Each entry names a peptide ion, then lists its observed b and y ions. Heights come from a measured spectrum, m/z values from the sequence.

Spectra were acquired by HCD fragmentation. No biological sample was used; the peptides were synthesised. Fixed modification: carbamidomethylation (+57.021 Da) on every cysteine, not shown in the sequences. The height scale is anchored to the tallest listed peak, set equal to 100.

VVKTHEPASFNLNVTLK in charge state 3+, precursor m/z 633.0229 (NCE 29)
147.113	41	y1
199.144	49	b2
260.197	23	y2
347.698	21	b6^2+
361.245	34	y3
396.224	9	b7^2+
431.743	18	b8^2+
460.313	14	y4
475.259	17	b9^2+
548.793	15	b10^2+
553.814	14	y10^2+
565.346	13	b5
574.356	55	y5
602.340	86	y11^2+
605.814	30	b11^2+
662.356	11	b12^2+
687.440	55	y6
694.388	75	b6
719.378	13	b13^2+
735.391	11	y13^2+
768.912	5	b14^2+
785.915	13	y14^2+
801.483	82	y7
819.436	11	b15^2+
849.962	100	y15^2+
862.478	13	b8
899.497	33	y16^2+
948.551	41	y8
1035.583	89	y9
1096.579	8	b10
1106.620	29	y10
1203.673	43	y11
1210.621	8	b11

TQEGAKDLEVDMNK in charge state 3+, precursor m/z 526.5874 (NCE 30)
147.113	60	y1
230.114	88	b2
261.156	32	y2
392.196	41	y3
507.223	44	y4
546.274	27	y9^2+
606.292	70	y5
610.303	45	y11^2+
674.824	100	y12^2+
716.325	6	b13^2+
730.337	59	b7
735.334	32	y6
738.854	8	y13^2+
843.421	10	b8
848.418	10	y7
963.445	29	y8
972.463	7	b9

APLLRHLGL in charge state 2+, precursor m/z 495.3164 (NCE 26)
132.102	19	y1
169.097	14	b2
189.123	11	y2
282.181	9	b3
302.207	8	y3
344.716	8	b6^2+
354.729	2	y6^2+
395.265	2	b4
401.258	33	b7^2+
411.271	12	y7^2+
429.769	21	b8^2+
439.266	9	y4
459.798	100	y8^2+
551.366	6	b5
595.367	14	y5
688.425	24	b6
708.452	24	y6
801.509	4	b7
821.536	34	y7
918.588	6	y8

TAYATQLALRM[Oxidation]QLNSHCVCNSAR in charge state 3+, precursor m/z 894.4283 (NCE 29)
173.092	66	b2
175.119	37	y1
336.155	89	b3
407.193	52	b4
502.213	42	y8^2+
607.262	23	y5
706.330	46	y6
866.361	100	y7
874.891	18	y14^2+
931.433	22	y15^2+
966.951	65	y16^2+
1003.420	34	y8
1023.493	41	y17^2+
1087.522	39	y18^2+
1138.046	54	y19^2+
1173.565	53	y20^2+
1204.495	22	y10
1255.096	34	y21^2+